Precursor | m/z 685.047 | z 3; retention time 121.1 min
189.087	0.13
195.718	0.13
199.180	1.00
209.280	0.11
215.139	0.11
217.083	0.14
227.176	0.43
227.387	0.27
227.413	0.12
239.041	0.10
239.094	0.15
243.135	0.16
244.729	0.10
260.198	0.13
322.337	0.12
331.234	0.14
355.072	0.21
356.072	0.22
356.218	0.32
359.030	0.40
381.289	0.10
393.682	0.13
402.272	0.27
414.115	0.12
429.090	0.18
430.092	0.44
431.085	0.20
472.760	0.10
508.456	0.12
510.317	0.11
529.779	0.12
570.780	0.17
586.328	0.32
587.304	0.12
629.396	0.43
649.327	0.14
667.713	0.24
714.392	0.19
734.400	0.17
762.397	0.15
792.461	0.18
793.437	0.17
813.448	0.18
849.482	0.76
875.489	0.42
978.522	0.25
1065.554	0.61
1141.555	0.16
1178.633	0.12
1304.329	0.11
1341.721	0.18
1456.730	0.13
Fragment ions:
260.198 → y_2 +IK
331.234 → y_3 +A
402.272 → y_4 +A
629.396 → y_6 +NI
792.461 → y_7 +Y
849.482 → y_8 +G
978.522 → y_9 +E
1065.554 → y_10 +S
1178.633 → y_11 +I
1341.721 → y_12 +Y
1456.730 → y_13 +D
227.176 → b_2 +LL
356.218 → b_3 +E
875.489 → b_7
199.180 → a_2
189.087 → SE-CO internal
215.139 → LE-CO internal
217.083 → SE internal
243.135 → LE internal
Putative IDs: {"LLEIKDYISEGYNIAAIK": "high"}
Modified residues: none
Molecular formula: C95H153N21O29
Calculated mass: 2052.1143 Da
From protein: Transcriptional regulator, MerR family protein (SPD_0447, A0A0H2ZRB1)
Protein positions: 58-75
Neutral mass: 2052.119 Da

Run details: The sample originates from Streptococcus pneumoniae D39. The digest was prepared with trypsin. These spectra were measured on Orbitrap Exploris 480.